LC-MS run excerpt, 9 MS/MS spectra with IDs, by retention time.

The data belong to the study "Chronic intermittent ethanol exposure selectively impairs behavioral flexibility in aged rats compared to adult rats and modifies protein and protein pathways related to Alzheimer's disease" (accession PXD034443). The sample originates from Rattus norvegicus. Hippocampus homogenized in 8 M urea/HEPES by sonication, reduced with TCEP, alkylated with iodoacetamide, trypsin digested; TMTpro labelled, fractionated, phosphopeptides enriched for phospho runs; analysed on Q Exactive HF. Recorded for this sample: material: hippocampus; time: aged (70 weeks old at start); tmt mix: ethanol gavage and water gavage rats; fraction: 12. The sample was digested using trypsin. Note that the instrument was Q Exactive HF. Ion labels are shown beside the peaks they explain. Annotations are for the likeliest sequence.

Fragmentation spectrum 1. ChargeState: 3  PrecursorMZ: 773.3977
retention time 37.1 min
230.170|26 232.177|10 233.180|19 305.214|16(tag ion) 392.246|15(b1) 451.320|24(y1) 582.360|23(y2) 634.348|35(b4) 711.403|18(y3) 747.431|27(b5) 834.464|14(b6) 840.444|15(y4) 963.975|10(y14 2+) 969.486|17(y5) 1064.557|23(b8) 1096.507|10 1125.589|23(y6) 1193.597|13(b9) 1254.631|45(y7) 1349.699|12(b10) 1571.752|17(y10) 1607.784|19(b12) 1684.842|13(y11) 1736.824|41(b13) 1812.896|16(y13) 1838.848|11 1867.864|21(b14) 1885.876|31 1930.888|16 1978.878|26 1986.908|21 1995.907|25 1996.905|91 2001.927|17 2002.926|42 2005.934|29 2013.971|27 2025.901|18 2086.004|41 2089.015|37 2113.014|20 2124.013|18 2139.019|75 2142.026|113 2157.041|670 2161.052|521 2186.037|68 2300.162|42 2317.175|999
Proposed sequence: [TMTpro]-SNGALSTEEREEEMK[TMTpro] (prob. 0.90)
Modifications: a TMTpro tag on the N-terminus and a TMTpro tag on K15
Matched intensity: 13%
Bond coverage: 12 of 14
From protein: ELKS/Rab6-interacting/CAST family member 1 (Erc1, Q811U3)
Residues: 410-424
Precursor neutral mass: 2317.171 Da

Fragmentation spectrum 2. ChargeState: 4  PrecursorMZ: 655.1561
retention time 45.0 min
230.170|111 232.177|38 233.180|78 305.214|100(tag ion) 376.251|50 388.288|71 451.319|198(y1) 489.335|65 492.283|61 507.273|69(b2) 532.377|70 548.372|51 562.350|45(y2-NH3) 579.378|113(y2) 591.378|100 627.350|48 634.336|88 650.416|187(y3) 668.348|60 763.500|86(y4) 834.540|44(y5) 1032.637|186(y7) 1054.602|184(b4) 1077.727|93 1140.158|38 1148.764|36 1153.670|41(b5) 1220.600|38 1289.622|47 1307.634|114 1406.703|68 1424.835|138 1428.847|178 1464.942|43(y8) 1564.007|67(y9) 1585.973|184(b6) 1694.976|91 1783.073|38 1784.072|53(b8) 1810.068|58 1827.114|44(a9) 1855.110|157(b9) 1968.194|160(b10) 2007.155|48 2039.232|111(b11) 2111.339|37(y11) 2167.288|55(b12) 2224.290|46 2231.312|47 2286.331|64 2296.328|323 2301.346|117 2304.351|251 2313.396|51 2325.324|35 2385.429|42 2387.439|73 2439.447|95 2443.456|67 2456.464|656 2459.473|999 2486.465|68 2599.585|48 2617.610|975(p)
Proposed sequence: [TMTpro]-SDK[TMTpro]DVK[TMTpro]PTALAQK[TMTpro] (prob. 0.99)
Modifications: a TMTpro tag on the N-terminus, a TMTpro tag on K3, a TMTpro tag on K6 and a TMTpro tag on K13
Matched intensity: 39%
Bond coverage: 9 of 12
From protein: Sacsin (Sacs, D4A1D3)
Residues: 4507-4519
Precursor neutral mass: 2616.595 Da

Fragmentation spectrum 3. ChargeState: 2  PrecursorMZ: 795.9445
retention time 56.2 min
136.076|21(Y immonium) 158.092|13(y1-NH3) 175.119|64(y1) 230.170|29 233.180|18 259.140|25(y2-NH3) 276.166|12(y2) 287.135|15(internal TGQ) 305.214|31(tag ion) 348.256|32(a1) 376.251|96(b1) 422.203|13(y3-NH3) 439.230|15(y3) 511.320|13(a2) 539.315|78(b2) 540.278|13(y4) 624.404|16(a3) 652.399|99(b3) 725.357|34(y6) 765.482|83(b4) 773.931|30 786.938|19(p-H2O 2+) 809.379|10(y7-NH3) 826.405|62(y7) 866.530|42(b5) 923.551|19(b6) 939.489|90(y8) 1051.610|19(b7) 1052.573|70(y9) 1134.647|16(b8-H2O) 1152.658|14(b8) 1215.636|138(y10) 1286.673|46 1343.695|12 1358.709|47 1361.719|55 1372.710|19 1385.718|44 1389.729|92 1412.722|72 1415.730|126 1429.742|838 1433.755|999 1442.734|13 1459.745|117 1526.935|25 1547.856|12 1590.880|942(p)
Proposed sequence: [TMTpro]-AYIITGQTYTR (prob. 0.99)
Modifications: a TMTpro tag on the N-terminus
Matched intensity: 45%
Bond coverage: 10 of 10
From protein: Adenylosuccinate lyase (Adsl, A6HSY1)
Residues: 235-245
Precursor neutral mass: 1589.874 Da

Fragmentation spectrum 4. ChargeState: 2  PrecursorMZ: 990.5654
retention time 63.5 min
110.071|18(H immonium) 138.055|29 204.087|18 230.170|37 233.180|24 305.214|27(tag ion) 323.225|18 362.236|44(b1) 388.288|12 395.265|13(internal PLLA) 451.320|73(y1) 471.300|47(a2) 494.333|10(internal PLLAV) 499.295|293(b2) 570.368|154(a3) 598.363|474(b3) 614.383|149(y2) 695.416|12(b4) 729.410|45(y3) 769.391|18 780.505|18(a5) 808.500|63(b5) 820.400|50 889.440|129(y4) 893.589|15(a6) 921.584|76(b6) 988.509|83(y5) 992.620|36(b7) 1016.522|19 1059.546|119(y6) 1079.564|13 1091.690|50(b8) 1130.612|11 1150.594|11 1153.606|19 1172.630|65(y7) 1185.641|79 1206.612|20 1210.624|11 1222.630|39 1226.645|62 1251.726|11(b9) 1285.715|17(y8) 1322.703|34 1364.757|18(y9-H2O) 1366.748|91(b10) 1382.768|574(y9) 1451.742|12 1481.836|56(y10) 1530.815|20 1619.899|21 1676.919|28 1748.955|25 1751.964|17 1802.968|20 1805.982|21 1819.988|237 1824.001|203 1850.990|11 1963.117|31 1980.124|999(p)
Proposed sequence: [TMTpro]-GHVPLLAVC[Carbamidomethyl]DYK[TMTpro] (prob. 0.99)
Modifications: a TMTpro tag on the N-terminus, carbamidomethylation on C9 and a TMTpro tag on K12
Matched intensity: 76%
Bond coverage: 11 of 11
Precursor neutral mass: 1979.116 Da

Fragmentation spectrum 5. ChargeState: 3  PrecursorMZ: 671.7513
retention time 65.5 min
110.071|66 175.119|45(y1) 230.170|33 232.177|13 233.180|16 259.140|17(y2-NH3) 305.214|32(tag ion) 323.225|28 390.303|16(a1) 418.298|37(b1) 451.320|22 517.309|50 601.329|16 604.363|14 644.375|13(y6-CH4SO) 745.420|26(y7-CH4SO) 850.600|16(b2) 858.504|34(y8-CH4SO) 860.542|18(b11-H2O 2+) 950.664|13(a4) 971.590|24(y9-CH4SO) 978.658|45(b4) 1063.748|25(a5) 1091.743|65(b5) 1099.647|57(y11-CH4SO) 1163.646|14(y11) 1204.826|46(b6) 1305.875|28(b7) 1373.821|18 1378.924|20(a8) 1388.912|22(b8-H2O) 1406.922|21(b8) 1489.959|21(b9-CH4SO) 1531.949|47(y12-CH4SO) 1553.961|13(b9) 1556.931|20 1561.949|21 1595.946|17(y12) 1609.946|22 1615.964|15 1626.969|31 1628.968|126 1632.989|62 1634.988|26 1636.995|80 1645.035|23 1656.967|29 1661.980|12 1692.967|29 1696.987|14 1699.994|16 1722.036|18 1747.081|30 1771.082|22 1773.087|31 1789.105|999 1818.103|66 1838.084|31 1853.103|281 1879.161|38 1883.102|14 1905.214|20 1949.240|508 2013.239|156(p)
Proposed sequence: [TMTpro]-LK[TMTpro]GAILTTM[Oxidation]LATR (prob. 0.90)
Modifications: a TMTpro tag on the N-terminus, a TMTpro tag on K2 and oxidation on M9
Matched intensity: 24%
Bond coverage: 9 of 12
Precursor neutral mass: 2012.232 Da

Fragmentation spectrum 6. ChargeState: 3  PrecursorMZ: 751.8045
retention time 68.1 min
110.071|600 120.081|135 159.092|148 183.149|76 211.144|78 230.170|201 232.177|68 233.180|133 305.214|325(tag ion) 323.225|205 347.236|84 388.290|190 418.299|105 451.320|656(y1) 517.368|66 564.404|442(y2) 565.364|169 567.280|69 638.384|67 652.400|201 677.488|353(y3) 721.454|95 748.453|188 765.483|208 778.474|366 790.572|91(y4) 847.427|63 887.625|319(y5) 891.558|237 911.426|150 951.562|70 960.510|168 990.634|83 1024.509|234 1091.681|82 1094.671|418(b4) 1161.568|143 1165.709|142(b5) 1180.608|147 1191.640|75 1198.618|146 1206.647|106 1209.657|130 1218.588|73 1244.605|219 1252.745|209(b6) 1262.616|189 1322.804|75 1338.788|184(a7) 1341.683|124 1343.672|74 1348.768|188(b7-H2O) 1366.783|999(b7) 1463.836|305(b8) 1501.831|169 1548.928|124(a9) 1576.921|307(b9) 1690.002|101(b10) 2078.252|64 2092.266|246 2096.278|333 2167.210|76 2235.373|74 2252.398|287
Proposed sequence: [TMTpro]-K[TMTpro]IEDASNPLLLK[TMTpro] (prob. 0.95)
Modifications: a TMTpro tag on the N-terminus, a TMTpro tag on K1 and a TMTpro tag on K12
Matched intensity: 41%
Bond coverage: 8 of 11
From protein: non-specific serine/threonine protein kinase (Mapkapk2, Q80ZF4)
Residues: 360-371
Precursor neutral mass: 2252.392 Da
Probable second peptide in the scan: [TMTpro]-M[Oxidation]DWGTLHTVIGGVNK[TMTpro] (3+), giving y2 (565.364), b2 (567.280), y4 (721.454), y5 (778.474), y6 (891.558), b5 (911.426), b6 (1024.509), y8 (1091.681), b7 (1161.568), b8 (1262.616)

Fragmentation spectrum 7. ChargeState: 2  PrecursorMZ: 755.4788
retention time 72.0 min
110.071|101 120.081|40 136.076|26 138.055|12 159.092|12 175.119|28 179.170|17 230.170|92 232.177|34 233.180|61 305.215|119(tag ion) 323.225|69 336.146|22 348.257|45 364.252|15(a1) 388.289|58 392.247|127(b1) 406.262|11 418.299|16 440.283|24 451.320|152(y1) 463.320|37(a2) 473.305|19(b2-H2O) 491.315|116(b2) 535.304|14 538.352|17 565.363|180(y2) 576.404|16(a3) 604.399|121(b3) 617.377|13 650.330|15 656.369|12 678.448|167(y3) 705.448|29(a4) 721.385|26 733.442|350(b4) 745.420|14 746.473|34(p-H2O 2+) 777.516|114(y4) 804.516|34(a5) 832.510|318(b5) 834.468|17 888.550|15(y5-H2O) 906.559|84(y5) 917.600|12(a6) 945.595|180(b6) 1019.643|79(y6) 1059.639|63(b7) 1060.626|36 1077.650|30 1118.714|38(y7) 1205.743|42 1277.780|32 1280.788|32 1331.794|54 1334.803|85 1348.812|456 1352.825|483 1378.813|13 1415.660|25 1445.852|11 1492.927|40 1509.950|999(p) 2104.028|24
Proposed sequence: [TMTpro]-SVLEVINK[TMTpro] (prob. 0.99)
Modifications: a TMTpro tag on the N-terminus and a TMTpro tag on K8
Matched intensity: 61%
Bond coverage: 7 of 7
From protein: Inactive phospholipase C-like protein 1 (Plcl1, Q62688)
Residues: 471-478
Precursor neutral mass: 1508.943 Da

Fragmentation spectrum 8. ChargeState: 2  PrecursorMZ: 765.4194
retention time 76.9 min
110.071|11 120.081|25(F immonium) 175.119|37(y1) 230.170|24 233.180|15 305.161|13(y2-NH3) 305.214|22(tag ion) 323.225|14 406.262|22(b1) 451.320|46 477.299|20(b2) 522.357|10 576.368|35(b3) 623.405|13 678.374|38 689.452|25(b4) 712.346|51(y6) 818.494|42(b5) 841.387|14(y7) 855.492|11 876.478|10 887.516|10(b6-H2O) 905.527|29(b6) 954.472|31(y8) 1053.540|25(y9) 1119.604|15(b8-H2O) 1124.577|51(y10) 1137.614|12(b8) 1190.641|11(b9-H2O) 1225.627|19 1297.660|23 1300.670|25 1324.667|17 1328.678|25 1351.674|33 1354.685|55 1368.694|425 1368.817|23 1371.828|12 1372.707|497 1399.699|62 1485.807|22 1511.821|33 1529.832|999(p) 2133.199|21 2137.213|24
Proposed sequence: [TMTpro]-TAVLESMTAFR (prob. 0.99)
Modifications: a TMTpro tag on the N-terminus
Matched intensity: 50%
Bond coverage: 8 of 10
From protein: Delta-aminolevulinic acid dehydratase (Alad, P06214)
Residues: 298-308
Precursor neutral mass: 1528.824 Da

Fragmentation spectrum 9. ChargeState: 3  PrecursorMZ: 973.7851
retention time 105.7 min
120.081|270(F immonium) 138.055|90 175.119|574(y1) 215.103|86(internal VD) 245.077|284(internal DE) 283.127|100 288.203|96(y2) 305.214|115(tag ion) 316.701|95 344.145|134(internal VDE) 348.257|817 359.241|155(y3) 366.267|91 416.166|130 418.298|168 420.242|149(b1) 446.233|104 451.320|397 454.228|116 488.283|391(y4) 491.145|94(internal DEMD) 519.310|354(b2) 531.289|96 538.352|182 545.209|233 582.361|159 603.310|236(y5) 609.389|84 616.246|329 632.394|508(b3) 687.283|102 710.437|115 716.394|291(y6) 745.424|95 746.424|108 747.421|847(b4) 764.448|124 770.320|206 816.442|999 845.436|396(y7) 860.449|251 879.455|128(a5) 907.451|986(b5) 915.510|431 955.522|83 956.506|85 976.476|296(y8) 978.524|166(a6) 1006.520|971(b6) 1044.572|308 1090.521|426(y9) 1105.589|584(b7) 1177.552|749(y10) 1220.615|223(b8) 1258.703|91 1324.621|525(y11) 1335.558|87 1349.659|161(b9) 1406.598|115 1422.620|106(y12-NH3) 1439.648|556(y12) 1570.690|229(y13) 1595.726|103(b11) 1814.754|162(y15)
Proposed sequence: [TMTpro]-DVLDC[Carbamidomethyl]VVDEMDFSNMELDEALR (prob. 0.99)
Modifications: a TMTpro tag on the N-terminus and carbamidomethylation on C5
Matched intensity: 64%
Bond coverage: 21 of 21
From protein: IQ motif and SEC7 domain-containing protein 3 (Iqsec3, Q76M68)
Residues: 717-738
Precursor neutral mass: 2918.333 Da